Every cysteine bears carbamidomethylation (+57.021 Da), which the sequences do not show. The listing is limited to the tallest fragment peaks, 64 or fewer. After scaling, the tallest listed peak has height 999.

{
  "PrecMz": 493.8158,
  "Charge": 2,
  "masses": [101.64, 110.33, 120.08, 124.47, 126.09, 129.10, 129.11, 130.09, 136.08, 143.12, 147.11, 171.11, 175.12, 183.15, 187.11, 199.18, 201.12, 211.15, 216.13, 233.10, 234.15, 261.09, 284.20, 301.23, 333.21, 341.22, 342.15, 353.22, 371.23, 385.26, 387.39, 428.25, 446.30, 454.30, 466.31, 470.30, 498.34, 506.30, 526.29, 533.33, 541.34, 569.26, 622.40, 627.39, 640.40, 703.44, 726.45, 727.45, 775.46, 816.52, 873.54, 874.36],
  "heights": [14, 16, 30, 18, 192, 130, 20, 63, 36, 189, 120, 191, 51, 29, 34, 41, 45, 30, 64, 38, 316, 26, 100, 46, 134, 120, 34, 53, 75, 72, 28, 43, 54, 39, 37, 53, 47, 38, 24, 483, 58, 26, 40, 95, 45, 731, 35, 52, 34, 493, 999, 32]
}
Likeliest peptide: LGLK[+42.0106]SLVSK
Estimated confidence: 45%
Alternative assignments: LGIK[+42.0106]SLVSK [45%]
The I/L forms fit the peaks equally well.
Observed mass: 985.617 Da
Peak annotations, assuming the first: 147.11 y1, 234.15 y2, 333.21 y3, 446.30 y4, 533.33 y5, 703.44 y6, 816.52 y7, 873.54 y8, 171.11 b2, 284.20 b3, 454.30 b4, 541.34 b5, 129.10 y1-H2O, 130.09 y1-NH3, 216.13 y2-H2O, 143.12 a2, 187.11 internal-VS, 201.12 internal-SL, 341.22 internal-GLK[+42.0106], 353.22 internal-LK[+42.0106]S-H2O, 371.23 internal-LK[+42.0106]S, 428.25 internal-GLK[+42.0106]S, 470.30 internal-K[+42.0106]SLV, 126.09 K(ac)-NH3 immonium

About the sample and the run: The study's record names Homo sapiens and Mus musculus. Proteins were digested with trypsin. MS instrument: Orbitrap Fusion Lumos. Processing: isotope clusters collapsed and converted to charge 1; other peaks left as measured.